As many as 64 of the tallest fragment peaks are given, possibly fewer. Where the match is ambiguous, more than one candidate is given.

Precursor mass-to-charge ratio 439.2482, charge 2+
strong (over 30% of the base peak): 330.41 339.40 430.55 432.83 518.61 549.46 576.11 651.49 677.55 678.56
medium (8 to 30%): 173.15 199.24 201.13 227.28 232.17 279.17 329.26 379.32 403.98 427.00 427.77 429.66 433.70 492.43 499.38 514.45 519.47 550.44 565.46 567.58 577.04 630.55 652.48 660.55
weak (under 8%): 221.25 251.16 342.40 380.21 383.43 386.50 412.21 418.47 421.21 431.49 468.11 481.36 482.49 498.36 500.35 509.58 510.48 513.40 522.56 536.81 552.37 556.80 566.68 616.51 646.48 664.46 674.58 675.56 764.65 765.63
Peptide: SIQGLFGR - 99%
Elemental formula: C39H64N12O11 | Monoisotopic mass: 876.4818 Da | Share of listed intensity explained: 41% | Backbone bonds with an ion: 5 of 7 | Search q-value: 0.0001 | Source protein: Alpha-carbonic anhydrase domain-containing protein (SELMODRAFT_108874, D8S528) | Location: 232-239 | Protein's organism: Selaginella moellendorffii | Neutral mass: 876.482 Da | Order not shown by the fragments: S1-I2, G7-R8
Marked peaks:
mz,ion
677.55,y6+
339.40,y6++
549.46,y5+
678.56,y6+ M+1
430.55,parent-H2O++
329.26,b3+
379.32,y3+
550.44,y5+ M+1
201.13,b2+
173.15,a2+
499.38,b5+
492.43,y4+
232.17,y2+
380.21,y3+ M+1
646.48,b6+
481.36,b5-H2O+
500.35,b5+ M+1

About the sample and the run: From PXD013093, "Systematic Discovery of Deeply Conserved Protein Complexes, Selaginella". Sample source (organism): Selaginella moellendorffii. Sample conditions: run type: fraction series; material: green tissue; extract: native protein extract, size exclusion chromatography; fraction: SEC fraction 26. Protein cleavage by trypsin. The measurements were made on Orbitrap Fusion Lumos. Low-resolution MS/MS; allow 0.5 m/z on fragment masses.